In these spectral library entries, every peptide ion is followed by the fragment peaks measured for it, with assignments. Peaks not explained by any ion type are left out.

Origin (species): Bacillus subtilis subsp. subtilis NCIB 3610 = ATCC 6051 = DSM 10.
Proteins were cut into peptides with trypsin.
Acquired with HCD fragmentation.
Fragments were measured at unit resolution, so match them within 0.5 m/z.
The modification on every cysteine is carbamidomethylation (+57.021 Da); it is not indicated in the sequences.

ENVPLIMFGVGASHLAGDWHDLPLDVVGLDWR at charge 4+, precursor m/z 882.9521
216.14 <9> a_2
226.02 <48> b_2-H2O
244.09 <100> b_2
315.18 <6> a_3
343.20 <26> b_3 or y_2-H2O
361.25 <73> y_2
362.25 <18> y_2 M+1
422.22 <10> b_4-H2O
646.24 <17> y_5
647.18 <7> y_5 M+1
745.19 <15> y_6
797.47 <5> b_7
844.32 <14> y_7
845.41 <9> y_7 M+1
959.40 <10> y_8
982.65 <7> y_17²⁺
1072.48 <5> y_9
1169.55 <44> y_10
Estimated confidence: 0.99

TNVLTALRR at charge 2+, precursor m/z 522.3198
216.19 <100> b_2
297.15 <6> b_3-H2O
298.20 <15> b_3-NH3
308.82 <8> y_5²⁺
315.19 <43> b_3
331.25 <6> y_2
365.14 <19> y_6²⁺
414.87 <19> y_7²⁺
427.23 <8> y_3-NH3
444.22 <33> y_3
445.21 <7> y_3 M+1
471.86 <24> y_8²⁺
498.25 <13> y_4-NH3
513.64 <47> parent-H2O²⁺
515.35 <12> y_4
529.28 <5> b_5
616.26 <32> y_5
617.24 <6> y_5 M+1
729.34 <28> y_6
730.40 <5> y_6 M+1
828.41 <7> y_7
869.36 <19> b_8
Estimated confidence: 0.99

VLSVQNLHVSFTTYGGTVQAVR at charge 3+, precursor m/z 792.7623
213.15 <70> b_2
282.14 <39> b_3-H2O
300.11 <27> b_3
345.18 <22> y_3
371.22 <41> a_4
381.19 <15> b_4-H2O
455.23 <11> y_4-H2O
473.14 <29> y_4
572.17 <23> y_5
573.23 <10> y_5 M+1
663.31 <11> b_12²⁺
673.32 <18> y_6
730.28 <42> y_7
731.29 <24> y_7 M+1
769.33 <16> y_8-H2O
787.38 <100> y_8
950.45 <55> y_9
951.49 <41> y_9 M+1
1051.44 <24> y_10
1077.54 <11> b_10
1152.49 <19> y_11
1153.66 <15> y_11 M+1
Estimated confidence: 0.99

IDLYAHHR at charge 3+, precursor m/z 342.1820
201.07 <100> a_2
225.20 <43> y_3²⁺
229.18 <32> b_2
260.74 <23> y_4²⁺
294.19 <13> y_2-H2O
295.15 <18> y_2-NH3
312.18 <52> y_2
398.77 <18> y_6²⁺
432.18 <8> y_3-NH3
449.25 <59> y_3
450.22 <12> y_3 M+1
456.10 <13> y_7²⁺
520.19 <98> y_4
521.22 <22> y_4 M+1
683.28 <80> y_5
684.28 <25> y_5 M+1
Estimated confidence: 0.99

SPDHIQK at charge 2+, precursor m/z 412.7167
257.11 <11> y_2-H2O
258.10 <15> y_2-NH3
275.24 <17> y_2
282.09 <10> b_3-H2O
320.84 <12> y_5²⁺
369.35 <100> y_6²⁺
388.23 <17> y_3
389.32 <2> y_3 M+1
419.06 <4> b_4-H2O
437.12 <15> b_4
438.05 <3> b_4 M+1
508.22 <2> y_4-NH3
522.16 <17> a_5
525.24 <22> y_4
526.26 <6> y_4 M+1
550.18 <20> b_5
551.08 <5> b_5 M+1
622.27 <5> y_5-H2O
640.22 <39> y_5
641.13 <9> y_5 M+1
660.25 <3> b_6-H2O
678.16 <12> b_6
719.30 <2> y_6-H2O
737.32 <12> y_6
738.29 <5> y_6 M+1
Estimated confidence: 0.99

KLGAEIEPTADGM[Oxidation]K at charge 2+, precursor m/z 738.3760
214.19 <28> a_2
224.15 <39> b_2-H2O
242.16 <54> b_2
276.11 <27> y_2-H2O
282.24 <17> b_3-NH3
294.21 <38> y_2
351.15 <100> y_3
352.09 <17> y_3 M+1
353.26 <28> b_4-NH3
370.22 <25> b_4
466.18 <37> y_4
481.22 <21> b_5-H2O
499.37 <38> b_5
729.30 <44> parent-H2O²⁺
735.26 <99> y_7
736.31 <29> y_7 M+1
741.41 <90> b_7
977.44 <20> y_9
1125.60 <27> b_11
Estimated confidence: 0.99